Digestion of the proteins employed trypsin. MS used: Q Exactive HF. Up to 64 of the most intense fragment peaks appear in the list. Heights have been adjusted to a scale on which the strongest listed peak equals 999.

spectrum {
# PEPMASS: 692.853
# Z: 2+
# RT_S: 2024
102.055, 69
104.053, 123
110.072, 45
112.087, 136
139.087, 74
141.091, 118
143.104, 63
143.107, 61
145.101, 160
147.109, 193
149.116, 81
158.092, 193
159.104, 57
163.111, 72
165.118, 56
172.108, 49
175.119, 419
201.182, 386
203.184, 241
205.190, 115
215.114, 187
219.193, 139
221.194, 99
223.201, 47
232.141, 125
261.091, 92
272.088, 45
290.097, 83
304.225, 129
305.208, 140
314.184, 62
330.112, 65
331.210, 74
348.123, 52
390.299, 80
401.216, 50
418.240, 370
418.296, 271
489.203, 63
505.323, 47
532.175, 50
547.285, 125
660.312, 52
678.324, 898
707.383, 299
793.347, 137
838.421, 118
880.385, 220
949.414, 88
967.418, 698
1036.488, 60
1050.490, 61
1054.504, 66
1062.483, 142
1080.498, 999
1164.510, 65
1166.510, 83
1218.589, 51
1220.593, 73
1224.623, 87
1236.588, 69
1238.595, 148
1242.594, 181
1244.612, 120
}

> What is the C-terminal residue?
Arginine, R.

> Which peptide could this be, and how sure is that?
[iTRAQ8plex]-LSSDMESVGR - confident, 99%

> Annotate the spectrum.
* 102.055 = E immonium
* 104.053 = M immonium
* 112.087 = R-17 immonium
* 158.092 = y1-17
* 175.119 = y1
* 215.114 = y2-17
* 232.141 = y2
* 261.091 = int ME
* 272.088 = int SSD-18
* 290.097 = int SSD
* 314.184 = y3-17
* 330.112 = int MES-18
* 331.210 = y3
* 348.123 = int MES
* 390.299 = a1
* 401.216 = y4-17
* 418.240 = y4
* 418.296 = b1
* 505.323 = b2
* 547.285 = y5
* 660.312 = y6-18
* 678.324 = y6
* 707.383 = b4
* 793.347 = y7
* 838.421 = b5
* 880.385 = y8
* 949.414 = y9-18
* 967.418 = y9
* 1036.488 = b7-18
* 1054.504 = b7

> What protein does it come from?
Multimerin-2 (MMRN2, A0A452DL67), residues 701 to 710; the same sequence is also encoded elsewhere (other genes: 3).

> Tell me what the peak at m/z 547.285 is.
Peak at m/z 547.285, assigned y5: the last 5 residues (ESVGR), charge 1+.

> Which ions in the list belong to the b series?
b1, b2, b4, b5 and b7.